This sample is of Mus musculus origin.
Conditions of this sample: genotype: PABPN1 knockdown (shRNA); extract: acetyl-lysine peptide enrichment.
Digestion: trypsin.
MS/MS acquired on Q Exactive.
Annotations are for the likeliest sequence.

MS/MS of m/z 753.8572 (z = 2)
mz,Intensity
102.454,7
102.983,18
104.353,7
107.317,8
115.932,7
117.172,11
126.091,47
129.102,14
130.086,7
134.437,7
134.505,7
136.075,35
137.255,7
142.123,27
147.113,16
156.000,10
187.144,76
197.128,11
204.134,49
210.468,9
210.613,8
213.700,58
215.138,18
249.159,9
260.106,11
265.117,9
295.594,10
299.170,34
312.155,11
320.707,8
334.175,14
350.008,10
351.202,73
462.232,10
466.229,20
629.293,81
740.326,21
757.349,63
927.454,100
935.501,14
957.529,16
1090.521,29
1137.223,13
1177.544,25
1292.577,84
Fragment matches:
927.454 y7
1292.577 y10
629.293 y5
187.144 a2
351.202 y3
757.349 y6
204.134 y2
126.091 imm(K(ac)-NH3)
136.075 imm(Y)
299.170 internal K[Acetyl]Q
1090.521 y8
1177.544 y9
740.326 y6-NH3
466.229 y4
215.138 b2
147.113 y1
129.102 y1-H2O
334.175 y3-NH3
312.155 b3-H2O
197.128 b2-H2O
462.232 internal YK[Acetyl]Q
130.086 y1-NH3
Peptide: ITDSYK[Acetyl]QYDFGK (0.99)
Modifications: acetylation on K6 | Theoretical neutral mass: 1505.7038 Da | Matched intensity: 74% | Backbone bonds with an ion: 10 of 11 | From protein: Isoleucine--tRNA ligase, mitochondrial (Iars2, Q8BIJ6) | Residues: 770-781 | Organism: Mus musculus | Order taken from the database: I1-T2